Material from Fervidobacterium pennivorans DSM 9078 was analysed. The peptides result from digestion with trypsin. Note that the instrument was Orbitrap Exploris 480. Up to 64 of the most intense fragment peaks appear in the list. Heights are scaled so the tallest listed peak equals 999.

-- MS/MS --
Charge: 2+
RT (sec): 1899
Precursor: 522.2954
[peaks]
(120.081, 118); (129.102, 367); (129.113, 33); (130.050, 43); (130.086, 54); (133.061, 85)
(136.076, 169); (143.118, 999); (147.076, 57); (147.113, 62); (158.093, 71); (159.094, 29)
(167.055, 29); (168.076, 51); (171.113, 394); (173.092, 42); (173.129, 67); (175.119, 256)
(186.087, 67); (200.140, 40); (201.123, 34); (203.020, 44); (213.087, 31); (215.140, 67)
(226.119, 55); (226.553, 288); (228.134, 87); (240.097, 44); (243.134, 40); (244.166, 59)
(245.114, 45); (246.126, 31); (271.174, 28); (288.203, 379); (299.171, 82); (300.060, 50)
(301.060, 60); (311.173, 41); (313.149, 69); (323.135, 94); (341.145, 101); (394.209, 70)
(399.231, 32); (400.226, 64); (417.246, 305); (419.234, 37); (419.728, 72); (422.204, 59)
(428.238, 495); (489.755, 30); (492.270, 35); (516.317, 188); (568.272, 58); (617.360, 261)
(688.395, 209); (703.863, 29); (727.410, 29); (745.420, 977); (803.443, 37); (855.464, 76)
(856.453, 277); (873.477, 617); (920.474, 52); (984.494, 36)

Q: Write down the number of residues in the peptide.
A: Peptide length = 10 residues.

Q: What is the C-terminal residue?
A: That is arginine (R).

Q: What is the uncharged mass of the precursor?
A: 1042.576 Da, which is the difference m/z − 1.00728 multiplied by 2.

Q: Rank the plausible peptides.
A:
1. AVQGATVELR [near certain]

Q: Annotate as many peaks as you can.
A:
ion	m/z
imm(R)	129.113
a2	143.118
y1-NH3	158.093
b2	171.113
internal AT	173.092
internal TV-CO	173.129
y1	175.119
internal QG	186.087
internal VQ-CO	200.140
internal TV	201.123
internal EL-CO	215.140
internal VQ	228.134
internal EL	243.134
a3	271.174
y2	288.203
b3	299.171
y3-H2O	399.231
y3	417.246
y8-H2O++	428.238
y4	516.317
y5	617.360
y6	688.395
y7-H2O	727.410
y7	745.420
y8-H2O	855.464
y8-NH3	856.453
y8	873.477